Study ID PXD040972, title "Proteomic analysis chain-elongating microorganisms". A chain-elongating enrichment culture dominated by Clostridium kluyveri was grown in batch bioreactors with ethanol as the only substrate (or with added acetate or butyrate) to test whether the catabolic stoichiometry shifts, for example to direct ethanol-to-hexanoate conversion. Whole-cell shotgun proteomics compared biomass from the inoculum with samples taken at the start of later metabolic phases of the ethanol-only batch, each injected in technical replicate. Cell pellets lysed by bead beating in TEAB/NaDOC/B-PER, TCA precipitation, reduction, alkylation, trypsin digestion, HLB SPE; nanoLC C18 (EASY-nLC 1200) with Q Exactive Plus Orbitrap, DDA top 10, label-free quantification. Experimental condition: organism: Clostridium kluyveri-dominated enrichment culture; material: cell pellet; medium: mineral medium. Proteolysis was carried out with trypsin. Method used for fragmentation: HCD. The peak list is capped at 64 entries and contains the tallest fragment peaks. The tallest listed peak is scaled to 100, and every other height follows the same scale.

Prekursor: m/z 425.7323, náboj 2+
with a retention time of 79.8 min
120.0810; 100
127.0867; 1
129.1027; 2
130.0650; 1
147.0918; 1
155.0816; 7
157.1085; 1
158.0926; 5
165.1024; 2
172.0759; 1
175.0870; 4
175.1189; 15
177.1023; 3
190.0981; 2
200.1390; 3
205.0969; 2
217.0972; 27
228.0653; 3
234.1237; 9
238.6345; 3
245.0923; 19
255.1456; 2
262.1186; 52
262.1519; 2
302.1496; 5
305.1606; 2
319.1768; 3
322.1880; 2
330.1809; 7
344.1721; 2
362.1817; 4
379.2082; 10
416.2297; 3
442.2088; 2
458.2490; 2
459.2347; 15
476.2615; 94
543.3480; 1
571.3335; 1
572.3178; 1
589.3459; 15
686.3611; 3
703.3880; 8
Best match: FNIPGFR
Probability: 0.99
Mods: none
Precursor mass error: +0.4 ppm
Bond coverage: 6 of 6
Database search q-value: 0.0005
Measured neutral mass: 849.450 Da
Stretches of unproven order: none
Labelled peaks:
120.0810; 100 "Imm-F"
127.0867; 1 "internal-PG-CO"
129.1027; 2 "?"
130.0650; 1 "?"
147.0918; 1 "?"
155.0816; 7 "internal-PG"
157.1085; 1 "y1-H2O"
158.0926; 5 "y1-NH3"
165.1024; 2 "?"
172.0759; 1 "?"
175.0870; 4 "?"
175.1189; 15 "y1"
177.1023; 3 "internal-GF-CO"
190.0981; 2 "?"
200.1390; 3 "?"
205.0969; 2 "internal-GF"
217.0972; 27 "?"
228.0653; 3 "?"
234.1237; 9 "a2"
238.6345; 3 "y4++"
245.0923; 19 "b2-NH3"
255.1456; 2 "?"
262.1186; 52 "b2"
262.1519; 2 "?"
302.1496; 5 "internal-PGF"
305.1606; 2 "y2-NH3"
319.1768; 3 "?"
322.1880; 2 "y2"
330.1809; 7 "?"
344.1721; 2 "?"
362.1817; 4 "y3-NH3"
379.2082; 10 "y3"
416.2297; 3 "?"
442.2088; 2 "?"
458.2490; 2 "y4-H2O"
459.2347; 15 "y4-NH3"
476.2615; 94 "y4"
543.3480; 1 "?"
571.3335; 1 "?"
572.3178; 1 "y5-NH3"
589.3459; 15 "y5"
686.3611; 3 "y6-NH3"
703.3880; 8 "y6"